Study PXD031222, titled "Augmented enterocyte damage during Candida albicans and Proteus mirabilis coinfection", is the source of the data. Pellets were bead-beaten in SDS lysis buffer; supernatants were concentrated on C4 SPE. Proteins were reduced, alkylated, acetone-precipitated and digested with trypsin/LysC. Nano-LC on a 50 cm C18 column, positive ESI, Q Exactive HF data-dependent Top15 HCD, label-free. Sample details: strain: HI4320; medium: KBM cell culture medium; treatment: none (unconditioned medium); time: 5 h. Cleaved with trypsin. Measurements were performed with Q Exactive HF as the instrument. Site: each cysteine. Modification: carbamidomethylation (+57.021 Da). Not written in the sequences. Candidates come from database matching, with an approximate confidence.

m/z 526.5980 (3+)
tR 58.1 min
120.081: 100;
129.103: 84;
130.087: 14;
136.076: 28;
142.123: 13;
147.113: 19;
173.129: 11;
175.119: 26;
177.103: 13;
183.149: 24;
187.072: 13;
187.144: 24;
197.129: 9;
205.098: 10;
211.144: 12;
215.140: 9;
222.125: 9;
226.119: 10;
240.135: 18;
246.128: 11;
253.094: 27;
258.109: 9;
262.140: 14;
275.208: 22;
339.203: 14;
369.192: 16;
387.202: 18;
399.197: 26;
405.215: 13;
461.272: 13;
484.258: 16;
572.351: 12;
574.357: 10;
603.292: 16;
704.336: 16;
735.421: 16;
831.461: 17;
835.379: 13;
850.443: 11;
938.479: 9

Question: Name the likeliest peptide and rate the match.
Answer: EKFPLQMTGFHDK, secure, 99%

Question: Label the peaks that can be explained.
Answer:
120.08  F immonium
129.10  y1-H2O+
399.20  y3+
147.11  y1+
240.14  b2-H2O+
387.20  b3-H2O+
484.26  b4-H2O+
603.29  y5+
704.34  y6+
130.09  y1-NH3+
262.14  y2+
339.20  internal-PLQ
835.38  y7+
405.22  b3+

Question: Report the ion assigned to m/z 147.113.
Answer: What appears at m/z 147.113 is y1+, namely the last residue (K), charge 1+.

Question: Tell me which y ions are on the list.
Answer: y1, y2, y3, y5, y6 and y7.